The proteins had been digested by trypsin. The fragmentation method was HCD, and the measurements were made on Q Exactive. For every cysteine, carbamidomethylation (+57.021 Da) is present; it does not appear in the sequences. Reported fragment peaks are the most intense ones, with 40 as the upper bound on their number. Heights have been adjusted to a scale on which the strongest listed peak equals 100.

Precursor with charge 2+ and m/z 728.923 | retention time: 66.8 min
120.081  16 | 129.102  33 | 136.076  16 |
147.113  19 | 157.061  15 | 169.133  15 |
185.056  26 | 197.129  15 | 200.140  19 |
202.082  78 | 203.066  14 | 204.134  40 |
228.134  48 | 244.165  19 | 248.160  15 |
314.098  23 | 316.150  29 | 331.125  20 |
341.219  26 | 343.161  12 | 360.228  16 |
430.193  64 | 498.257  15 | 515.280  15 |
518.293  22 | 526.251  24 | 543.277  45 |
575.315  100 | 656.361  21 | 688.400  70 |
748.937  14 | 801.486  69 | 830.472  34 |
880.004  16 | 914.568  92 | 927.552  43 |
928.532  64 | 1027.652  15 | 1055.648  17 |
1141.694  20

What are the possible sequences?
SDINILLLGGTGVGK (prob. 0.99)

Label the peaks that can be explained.
y1 147.11 | y2 204.13 | y4 360.23 | y6 518.29 | y7 575.32 | y8 688.40 | y9 801.49 | y10 914.57 | y11 1027.65 | y12 1141.69 | b2 203.07 | b3 316.15 | b4 430.19 | b5 543.28 | b6 656.36 | y1-H2O 129.10 | b2-H2O 185.06 | b5-NH3 526.25 | a5 515.28 | int IN-CO 200.14 | int IN 228.13 | int INI 341.22 | int DIN 343.16

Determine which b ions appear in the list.
b2, b3, b4, b5 and b6.

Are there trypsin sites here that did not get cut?
Zero.